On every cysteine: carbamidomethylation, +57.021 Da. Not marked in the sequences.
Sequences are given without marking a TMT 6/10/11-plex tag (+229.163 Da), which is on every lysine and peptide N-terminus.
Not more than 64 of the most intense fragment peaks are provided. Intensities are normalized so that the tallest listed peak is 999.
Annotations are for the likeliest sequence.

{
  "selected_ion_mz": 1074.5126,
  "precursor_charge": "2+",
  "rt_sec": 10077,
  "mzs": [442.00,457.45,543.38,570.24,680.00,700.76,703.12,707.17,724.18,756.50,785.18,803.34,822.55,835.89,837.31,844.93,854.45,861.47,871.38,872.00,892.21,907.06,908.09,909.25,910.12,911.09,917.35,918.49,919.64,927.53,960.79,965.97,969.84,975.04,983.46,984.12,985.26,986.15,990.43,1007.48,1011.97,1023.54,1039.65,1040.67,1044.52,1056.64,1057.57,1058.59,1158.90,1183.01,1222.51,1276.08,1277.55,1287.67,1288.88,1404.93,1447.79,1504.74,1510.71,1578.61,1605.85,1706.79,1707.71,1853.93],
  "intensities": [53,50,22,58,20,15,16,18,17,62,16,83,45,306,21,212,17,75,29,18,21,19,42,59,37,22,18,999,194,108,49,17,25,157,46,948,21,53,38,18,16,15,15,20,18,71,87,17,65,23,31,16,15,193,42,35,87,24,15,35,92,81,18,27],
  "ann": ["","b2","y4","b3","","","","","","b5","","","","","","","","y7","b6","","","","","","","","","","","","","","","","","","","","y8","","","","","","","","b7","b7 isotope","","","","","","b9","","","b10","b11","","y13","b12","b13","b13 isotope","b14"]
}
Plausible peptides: {"NILGEDWTECGTTFIY": "99%"}
Modifications: only the fixed ones | Chemical formula: C94[13C]4H143N20[15N]O31S | Theoretical neutral mass: 2147.0084 Da | Error: +1.0 ppm | Bonds covered: 12 of 15 | Precursor neutral mass: 2147.011 Da | Specificity: one end was not made by the enzyme | Residues the ladder does not order: N1-I2, G4-E5, I15-Y16

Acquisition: Sample organism: Paratrimastix pyriformis. Conditions of this sample: material: cells; tmt channels: differential centrifugation subcellular fractions (LOPIT). Proteolysis was carried out with trypsin. Spectra were recorded on Orbitrap Fusion using CID fragmentation. Fragments were measured at unit resolution, so match them within 0.5 m/z.